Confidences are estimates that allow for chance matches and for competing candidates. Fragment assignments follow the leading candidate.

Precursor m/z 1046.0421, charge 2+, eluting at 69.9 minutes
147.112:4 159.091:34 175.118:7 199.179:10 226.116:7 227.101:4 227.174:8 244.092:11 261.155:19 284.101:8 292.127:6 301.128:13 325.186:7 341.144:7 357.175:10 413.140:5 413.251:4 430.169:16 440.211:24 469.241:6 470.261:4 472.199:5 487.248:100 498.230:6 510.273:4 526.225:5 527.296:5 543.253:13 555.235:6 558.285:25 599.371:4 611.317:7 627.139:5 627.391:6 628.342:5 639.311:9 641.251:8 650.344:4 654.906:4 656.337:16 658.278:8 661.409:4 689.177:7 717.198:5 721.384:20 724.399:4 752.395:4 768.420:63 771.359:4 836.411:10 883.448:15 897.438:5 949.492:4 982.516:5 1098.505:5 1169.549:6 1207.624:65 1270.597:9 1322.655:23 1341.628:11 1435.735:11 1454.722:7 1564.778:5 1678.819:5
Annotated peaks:
147.112  y1
159.091  immonium W
199.179  a2
226.116  PQ internal
227.101  PE internal
227.174  b2
244.092  NE internal
261.155  y2
301.128  WN internal
325.186  PQV internal
341.144  DPQ internal
357.175  NEI internal
413.251  b3
430.169  WNE internal
440.211  DPQV internal
469.241  y4-H2O
472.199  NEID internal
487.248  y4
510.273  b4-NH3
527.296  b4
543.253  LWNE internal
558.285  y5
628.342  a5
639.311  b5-NH3
650.344  PQVDPL internal
656.337  b5
752.395  b6-NH3
768.420  y7
883.448  y8
982.516  y9
1207.624  y11
1322.655  y12
1435.735  y13
1564.778  y14
1678.819  y15
Candidate: ILWNEIDPQVDPLAPENK - firm
Modified residues: none
Molecular formula: C95H147N23O30
Calculated monoisotopic mass: 2090.0684 Da
Precursor mass error: +0.6 ppm
Share of listed intensity explained: 75%
Backbone bonds with an ion: 13 of 17
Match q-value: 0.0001
From protein: Aldehyde ferredoxin oxidoreductase (Moth_0722, Q2RKJ9)
Residues: 41-58
Protein's organism: Moorella thermoacetica
Residues whose order the peaks leave open: P8-Q9, P12-L13, P15-E16

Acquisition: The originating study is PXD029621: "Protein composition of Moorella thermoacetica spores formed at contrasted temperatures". The sample is from Moorella thermoacetica ATCC 39073. Experimental condition: strain: ATCC 39073; material: spores; treatment: sporulation at 55 °C; medium: meat liver agar; extract: total spore protein extract. Proteins were subjected to digestion with trypsin. Measured on Exactive Plus (HCD).